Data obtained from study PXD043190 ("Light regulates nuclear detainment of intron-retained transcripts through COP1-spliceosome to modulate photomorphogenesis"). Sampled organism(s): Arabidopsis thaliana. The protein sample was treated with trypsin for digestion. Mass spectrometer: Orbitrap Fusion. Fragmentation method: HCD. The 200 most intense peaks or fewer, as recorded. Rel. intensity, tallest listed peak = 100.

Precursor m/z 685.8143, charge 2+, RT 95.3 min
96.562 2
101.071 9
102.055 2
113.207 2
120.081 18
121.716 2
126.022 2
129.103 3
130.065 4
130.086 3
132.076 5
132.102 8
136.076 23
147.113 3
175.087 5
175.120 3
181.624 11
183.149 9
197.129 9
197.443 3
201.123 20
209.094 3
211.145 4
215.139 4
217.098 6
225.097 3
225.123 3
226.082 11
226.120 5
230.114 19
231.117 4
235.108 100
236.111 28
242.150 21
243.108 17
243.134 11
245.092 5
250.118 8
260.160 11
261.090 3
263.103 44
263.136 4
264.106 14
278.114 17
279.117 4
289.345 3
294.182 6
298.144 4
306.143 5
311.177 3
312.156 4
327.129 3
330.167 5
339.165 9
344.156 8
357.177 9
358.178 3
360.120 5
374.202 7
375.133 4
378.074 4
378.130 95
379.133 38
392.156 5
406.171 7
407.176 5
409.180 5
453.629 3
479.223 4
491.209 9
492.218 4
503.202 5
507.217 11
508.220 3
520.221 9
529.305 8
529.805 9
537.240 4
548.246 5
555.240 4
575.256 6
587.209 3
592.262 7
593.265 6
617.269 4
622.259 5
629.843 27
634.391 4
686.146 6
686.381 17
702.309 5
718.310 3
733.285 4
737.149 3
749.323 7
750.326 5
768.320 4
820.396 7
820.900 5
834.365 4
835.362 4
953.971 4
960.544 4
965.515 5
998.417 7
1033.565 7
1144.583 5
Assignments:
132.102  y1 +L
260.160  y2 +Q
374.202  y3 +N
263.103  b2 +DF
378.130  b3 +D
491.209  b4 +I
592.262  b5 +T
834.365  b7 +QN
242.150  y2-H2O
243.134  y2-NH3
357.177  y3-NH3
245.092  b2-H2O
360.120  b3-H2O
702.309  b6-H2O
235.108  a2
197.129  int. IT-H2O
215.139  int. IT
230.114  int. TQ
243.108  int. QN
250.118  int. NY-CO
278.114  int. NY
312.156  int. DIT-H2O
330.167  int. DIT
344.156  int. TQN
392.156  int. NYN
406.171  int. QNY
507.217  int. TQNY
101.071  immonium Q
120.081  immonium F
136.076  immonium Y
231.117  int. TQ isotope
236.111  a2 isotope
264.106  b2 isotope
279.117  int. NY isotope
358.178  y3-NH3 isotope
379.133  b3 isotope
508.220  int. TQNY isotope
835.362  b7 isotope
Potential peptides: {"DFDITQNYNQL": 0.99}
Modifications: none
Molecular formula: C60H87N15O22
Precursor error: -0.7 ppm
Share of listed intensity explained: 62%
Cleavages seen: 8 of 10
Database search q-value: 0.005
Protein match: Acetyl-coenzyme A carboxylase carboxyl transferase subunit beta, chloroplastic (accD, P56765)
Protein positions: 217-227
Protein's organism: Arabidopsis thaliana
Observed mass: 1369.614 Da
Termini: one end was not made by the enzyme
Stretches of unproven order: D1-F2, Q6-N7